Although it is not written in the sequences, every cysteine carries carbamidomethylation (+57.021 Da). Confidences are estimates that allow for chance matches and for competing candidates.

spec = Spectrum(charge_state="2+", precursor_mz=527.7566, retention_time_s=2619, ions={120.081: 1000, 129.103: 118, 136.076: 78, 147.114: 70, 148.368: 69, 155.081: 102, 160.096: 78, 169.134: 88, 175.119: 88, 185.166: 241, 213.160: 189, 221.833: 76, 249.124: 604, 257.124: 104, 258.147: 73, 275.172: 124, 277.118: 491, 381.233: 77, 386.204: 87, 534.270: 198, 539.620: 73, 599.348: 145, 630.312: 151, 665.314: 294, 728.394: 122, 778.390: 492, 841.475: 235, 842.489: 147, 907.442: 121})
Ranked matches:
#1 FELMMQQK	confident
Modifications: none
Calculated monoisotopic mass: 1053.4987 Da
Bonds covered: 6 of 7
Precursor neutral mass: 1053.499 Da
Fragment matches: 120.081 (F immonium), 129.103 (y1-H2O+), 147.114 (y1+), 249.124 (a2+), 257.124 (int. QQ), 258.147 (y2-NH3+), 275.172 (y2+), 277.118 (b2+), 386.204 (y3-NH3+), 534.270 (y4+), 665.314 (y5+), 778.390 (y6+), 907.442 (y7+)

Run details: Sample source (organism): Rattus norvegicus. The study profiles the proteins in two decellularized rat-derived scaffolds to judge their capacity to induce vascular regeneration as vascular grafts. It compares a decellularized polycaprolactone fiber skeleton reinforced biotube with decellularized thoracic artery using label-free proteomics. Recorded for this sample: material: decellularized polycaprolactone fiber reinforced biotube. Enzymatic digestion was performed using trypsin. Peptides were fragmented with HCD and the spectra were recorded on Orbitrap Fusion.